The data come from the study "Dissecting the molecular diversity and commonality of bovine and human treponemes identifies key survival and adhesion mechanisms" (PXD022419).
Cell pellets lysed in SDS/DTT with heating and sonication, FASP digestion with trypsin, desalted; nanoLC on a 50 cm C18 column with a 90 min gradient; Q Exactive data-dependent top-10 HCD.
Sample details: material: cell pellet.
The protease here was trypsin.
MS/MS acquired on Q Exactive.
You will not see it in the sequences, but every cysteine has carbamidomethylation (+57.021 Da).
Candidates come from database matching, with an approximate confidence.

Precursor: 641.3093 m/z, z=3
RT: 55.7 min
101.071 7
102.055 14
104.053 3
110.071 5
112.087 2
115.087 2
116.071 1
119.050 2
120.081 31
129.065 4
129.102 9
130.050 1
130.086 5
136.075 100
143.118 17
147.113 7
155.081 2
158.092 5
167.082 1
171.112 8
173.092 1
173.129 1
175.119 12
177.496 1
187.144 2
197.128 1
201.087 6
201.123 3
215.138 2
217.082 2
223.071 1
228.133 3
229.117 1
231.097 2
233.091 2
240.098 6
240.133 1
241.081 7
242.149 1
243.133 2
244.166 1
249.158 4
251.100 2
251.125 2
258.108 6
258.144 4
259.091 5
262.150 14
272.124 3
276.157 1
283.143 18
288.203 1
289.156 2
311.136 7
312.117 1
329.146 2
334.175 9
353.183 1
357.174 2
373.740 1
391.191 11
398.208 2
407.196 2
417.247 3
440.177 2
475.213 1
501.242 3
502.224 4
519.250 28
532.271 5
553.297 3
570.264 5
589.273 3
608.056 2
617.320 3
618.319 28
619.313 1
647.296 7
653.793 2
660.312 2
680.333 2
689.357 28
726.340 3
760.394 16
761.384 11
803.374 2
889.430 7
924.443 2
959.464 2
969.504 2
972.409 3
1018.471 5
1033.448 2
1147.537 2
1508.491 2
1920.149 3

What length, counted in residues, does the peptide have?
Peptide length = 17 residues.

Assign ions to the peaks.
- y1+ +R, 175.119
- y2+ +S, 262.150
- y3+ +E, 391.191
- y4+ +Q, 519.250
- y5+ +V, 618.319
- y6+ +A, 689.357
- y7+ +A, 760.394
- y8+ +E, 889.430
- y9+ +E, 1018.471
- b2+ +GL, 171.112
- b3+ +Y, 334.175
- y1-NH3+, 158.092
- y4-H2O+, 501.242
- y4-NH3+, 502.224
- y4-H2O++, 251.125
- y16-NH3++, 924.443
- a2+, 143.118
- internal AE-CO, 173.092
- internal AE, 201.087
- internal LE-CO, 215.138
- internal ES, 217.082
- internal VQ, 228.133
- internal EE-CO, 231.097
- internal EQ-H2O, 240.098
- internal EE-H2O, 241.081
- internal AAV, 242.149
- internal LE, 243.133
- internal EQ, 258.108
- internal EE, 259.091
- internal EAA, 272.124
- internal EQA-H2O, 311.136
- internal EQA, 329.146
- internal VQE, 357.174
- Imm-Q, 101.071
- Imm-E, 102.055
- Imm-R-NH3, 112.087
- Imm-Y, 136.075

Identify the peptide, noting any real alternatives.
GLYLEQAEEEAAVQESR
Estimated confidence: confident
Close rivals: none

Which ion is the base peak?
The identity of the m/z 136.075 peak is Imm-Y: the immonium ion of tyrosine.